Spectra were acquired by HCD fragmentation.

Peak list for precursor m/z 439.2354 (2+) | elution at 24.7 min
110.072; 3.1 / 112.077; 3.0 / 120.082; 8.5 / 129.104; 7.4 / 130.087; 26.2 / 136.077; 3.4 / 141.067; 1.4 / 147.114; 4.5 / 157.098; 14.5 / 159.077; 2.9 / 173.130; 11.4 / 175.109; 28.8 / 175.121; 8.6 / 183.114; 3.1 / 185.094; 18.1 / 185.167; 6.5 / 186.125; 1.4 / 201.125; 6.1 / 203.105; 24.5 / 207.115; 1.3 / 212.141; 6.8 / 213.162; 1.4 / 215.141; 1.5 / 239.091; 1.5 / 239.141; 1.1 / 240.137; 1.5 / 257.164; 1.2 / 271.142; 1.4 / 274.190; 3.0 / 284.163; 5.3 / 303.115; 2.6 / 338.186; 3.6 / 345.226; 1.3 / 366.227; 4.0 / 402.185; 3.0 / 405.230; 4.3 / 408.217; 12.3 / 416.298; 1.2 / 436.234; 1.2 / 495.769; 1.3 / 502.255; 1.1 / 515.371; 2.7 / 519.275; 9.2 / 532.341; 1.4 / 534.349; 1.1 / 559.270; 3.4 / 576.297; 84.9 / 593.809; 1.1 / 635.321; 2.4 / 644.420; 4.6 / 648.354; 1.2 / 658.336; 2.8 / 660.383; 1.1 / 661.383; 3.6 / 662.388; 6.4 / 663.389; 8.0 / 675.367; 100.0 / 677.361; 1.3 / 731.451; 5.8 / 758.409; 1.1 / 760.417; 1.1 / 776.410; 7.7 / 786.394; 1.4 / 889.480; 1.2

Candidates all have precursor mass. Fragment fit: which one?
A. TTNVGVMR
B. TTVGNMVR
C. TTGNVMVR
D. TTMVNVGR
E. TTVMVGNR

Candidate B: TTVGNMVR.

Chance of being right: 99%
Assigned peaks:
129.104  int. VG-CO
157.098  int. VG
173.130  int. TV-CO
175.109  a2
175.121  y1
183.114  int. TV-H2O
185.094  b2-H2O
201.125  int. TV
203.105  b2
257.164  y2-NH3
271.142  int. VGN
274.190  y2
284.163  b3-H2O
303.115  int. GNM
338.186  y6(2+)
402.185  int. VGNM
405.230  y3
519.275  y4
559.270  y5-NH3
576.297  y5
658.336  y6-NH3
675.367  y6
758.409  y7-H2O
776.410  y7